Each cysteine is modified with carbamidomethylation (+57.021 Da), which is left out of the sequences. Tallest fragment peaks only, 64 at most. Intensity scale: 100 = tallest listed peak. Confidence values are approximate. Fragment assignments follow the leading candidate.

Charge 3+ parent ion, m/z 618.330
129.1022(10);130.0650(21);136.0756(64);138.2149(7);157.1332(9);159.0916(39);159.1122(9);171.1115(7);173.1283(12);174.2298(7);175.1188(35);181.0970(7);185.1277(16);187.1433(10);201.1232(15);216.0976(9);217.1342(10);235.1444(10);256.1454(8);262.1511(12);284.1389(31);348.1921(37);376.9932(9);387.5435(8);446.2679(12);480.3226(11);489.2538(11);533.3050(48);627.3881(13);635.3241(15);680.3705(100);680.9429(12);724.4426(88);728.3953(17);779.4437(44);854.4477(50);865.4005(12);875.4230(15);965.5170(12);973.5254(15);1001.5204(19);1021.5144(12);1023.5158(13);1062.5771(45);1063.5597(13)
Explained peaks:
175.12  y1+
446.27  y4+
533.31  y5+
680.37  y6+
779.44  y7+
965.52  y8+
1062.58  y9+
185.13  b2+
348.19  b3+
157.13  a2+
216.10  int SQ
256.15  int PW-CO
284.14  int PW
136.08  imm. Y
159.09  imm. W
Peptide matches:
1. IAYVSQQPWVFSGTLR as its M+1 isotope: 0.90
Modified residues: none | Chemical formula: C87H130N22O23 | Calculated monoisotopic mass: 1850.9679 Da | Cleavages seen: 9 of 15 | Species: Homo sapiens | Observed mass: 1851.968 Da (M+1 peak)

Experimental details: Sample from Homo sapiens. Recorded for this sample: material: cultured cells; fraction: HILIC fraction 11. The digestion used trypsin. MS/MS fragmentation: HCD.